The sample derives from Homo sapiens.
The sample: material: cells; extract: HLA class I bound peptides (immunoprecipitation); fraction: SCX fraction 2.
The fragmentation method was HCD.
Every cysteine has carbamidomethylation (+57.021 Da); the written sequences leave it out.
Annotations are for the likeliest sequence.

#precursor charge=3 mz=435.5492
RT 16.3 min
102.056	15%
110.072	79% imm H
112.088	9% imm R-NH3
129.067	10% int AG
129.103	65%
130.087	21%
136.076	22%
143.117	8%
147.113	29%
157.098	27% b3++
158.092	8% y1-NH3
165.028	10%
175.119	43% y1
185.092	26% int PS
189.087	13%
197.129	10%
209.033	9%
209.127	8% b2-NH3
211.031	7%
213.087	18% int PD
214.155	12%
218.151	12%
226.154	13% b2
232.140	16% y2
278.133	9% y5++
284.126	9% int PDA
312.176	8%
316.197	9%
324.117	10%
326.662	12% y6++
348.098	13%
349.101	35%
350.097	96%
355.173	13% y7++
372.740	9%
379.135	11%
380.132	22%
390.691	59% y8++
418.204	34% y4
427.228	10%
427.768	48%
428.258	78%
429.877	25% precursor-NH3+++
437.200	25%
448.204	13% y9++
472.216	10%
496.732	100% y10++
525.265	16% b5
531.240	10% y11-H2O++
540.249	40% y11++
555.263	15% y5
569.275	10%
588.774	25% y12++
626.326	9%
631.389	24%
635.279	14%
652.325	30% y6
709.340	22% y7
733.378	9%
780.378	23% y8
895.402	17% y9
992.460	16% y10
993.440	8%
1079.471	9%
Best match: KPSPDAGPHGQ[Deamidated]GR, probability 99%
PTMs: deamidation on Q11
Elemental formula: C54H85N19O19
Mass error: -0.9 ppm
Matched intensity: 52%
Precursor neutral mass: 1303.626 Da
Stretches of unproven order: G10-Q11